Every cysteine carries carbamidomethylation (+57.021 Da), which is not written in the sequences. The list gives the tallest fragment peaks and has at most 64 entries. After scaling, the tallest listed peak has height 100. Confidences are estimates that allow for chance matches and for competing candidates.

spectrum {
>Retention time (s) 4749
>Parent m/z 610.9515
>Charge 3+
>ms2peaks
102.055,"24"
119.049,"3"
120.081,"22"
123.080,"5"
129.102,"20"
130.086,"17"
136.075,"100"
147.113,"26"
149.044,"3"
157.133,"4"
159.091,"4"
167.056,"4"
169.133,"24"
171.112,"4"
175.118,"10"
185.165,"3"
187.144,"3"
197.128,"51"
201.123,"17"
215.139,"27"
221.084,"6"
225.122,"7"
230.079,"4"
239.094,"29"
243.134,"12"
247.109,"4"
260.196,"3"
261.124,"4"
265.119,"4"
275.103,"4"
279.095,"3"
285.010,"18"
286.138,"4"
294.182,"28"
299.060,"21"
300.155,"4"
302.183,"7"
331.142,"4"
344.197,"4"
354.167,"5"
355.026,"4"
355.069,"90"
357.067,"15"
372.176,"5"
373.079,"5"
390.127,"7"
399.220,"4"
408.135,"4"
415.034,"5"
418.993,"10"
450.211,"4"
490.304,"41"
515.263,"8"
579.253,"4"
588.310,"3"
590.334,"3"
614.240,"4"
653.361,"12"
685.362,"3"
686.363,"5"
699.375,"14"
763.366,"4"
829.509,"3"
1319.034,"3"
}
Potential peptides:
1. ELEYDIDDNAYPVFK, 99%
Modifications: none; Formula: C84H119N17O29; Calculated mass: 1829.8360 Da; Explained intensity: 51%; Cleavages seen: 7 of 14; Protein match: AAA+ ATPase domain-containing protein (PHATRDRAFT_42728, B7FPB9); Taxon: Phaeodactylum tricornutum; Stretches of unproven order: E1-L2, Y4-A10
Peak identities:
  147.11 y1
  294.18 y2
  197.13 y3++
  490.30 y4
  653.36 y5
  243.13 b2
  372.18 b3
  129.10 y1-H2O
  130.09 y1-NH3
  225.12 b2-H2O
  354.17 b3-H2O
  102.06 a1
  215.14 a2
  230.08 DN internal
  261.12 YP internal
  344.20 PVF internal
  120.08 imm. F
  136.08 imm. Y

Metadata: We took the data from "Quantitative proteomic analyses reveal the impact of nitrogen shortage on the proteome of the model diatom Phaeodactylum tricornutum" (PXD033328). Source organism: Phaeodactylum tricornutum. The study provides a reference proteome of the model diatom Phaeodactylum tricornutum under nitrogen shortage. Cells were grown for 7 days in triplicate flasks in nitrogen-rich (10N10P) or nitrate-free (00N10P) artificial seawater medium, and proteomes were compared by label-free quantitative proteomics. Digest: trypsin. The instrument was Q Exactive HF, and the fragmentation method was HCD.